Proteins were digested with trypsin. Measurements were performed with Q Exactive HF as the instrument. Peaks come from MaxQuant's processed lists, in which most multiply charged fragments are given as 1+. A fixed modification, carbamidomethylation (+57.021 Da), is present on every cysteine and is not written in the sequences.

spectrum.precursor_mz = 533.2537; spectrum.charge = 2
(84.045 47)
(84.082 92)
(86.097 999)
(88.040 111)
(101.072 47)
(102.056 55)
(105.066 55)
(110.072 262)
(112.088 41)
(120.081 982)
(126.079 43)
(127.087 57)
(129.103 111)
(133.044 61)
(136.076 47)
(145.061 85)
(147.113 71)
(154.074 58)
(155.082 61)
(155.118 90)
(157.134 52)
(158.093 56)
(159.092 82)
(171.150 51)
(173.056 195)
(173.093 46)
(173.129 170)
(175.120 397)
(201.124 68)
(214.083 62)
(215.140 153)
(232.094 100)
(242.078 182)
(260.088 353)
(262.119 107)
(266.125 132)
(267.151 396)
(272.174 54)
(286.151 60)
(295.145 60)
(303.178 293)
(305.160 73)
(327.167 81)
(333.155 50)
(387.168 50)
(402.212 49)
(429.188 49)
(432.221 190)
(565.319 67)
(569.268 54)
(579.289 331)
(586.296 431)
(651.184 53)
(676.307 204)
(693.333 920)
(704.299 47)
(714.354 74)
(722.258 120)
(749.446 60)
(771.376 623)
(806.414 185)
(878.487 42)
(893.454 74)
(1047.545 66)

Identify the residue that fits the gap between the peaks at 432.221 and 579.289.
The two peaks differ by 147.068; this matches phenylalanine (F), residue mass 147.068.

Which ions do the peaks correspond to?
84.05 E-H2O immonium
86.10 L/I immonium
88.04 a1
101.07 Q immonium
102.06 E immonium
112.09 R-NH3 immonium
120.08 F immonium
145.06 a2
158.09 y1-NH3
173.06 b2
173.13 int. SI-CO
175.12 y1
201.12 int. SI
232.09 a3
242.08 b3-H2O
260.09 b3
262.12 int. NF
286.15 y2-NH3
303.18 y2
432.22 y3
579.29 y4
676.31 y5-NH3
693.33 y5
806.41 y6
893.45 y7

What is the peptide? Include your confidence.
DGSINFEQR
Assignment confidence: almost certain

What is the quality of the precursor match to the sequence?
The deviation from the calculated m/z of 533.2516 is +3.9 ppm.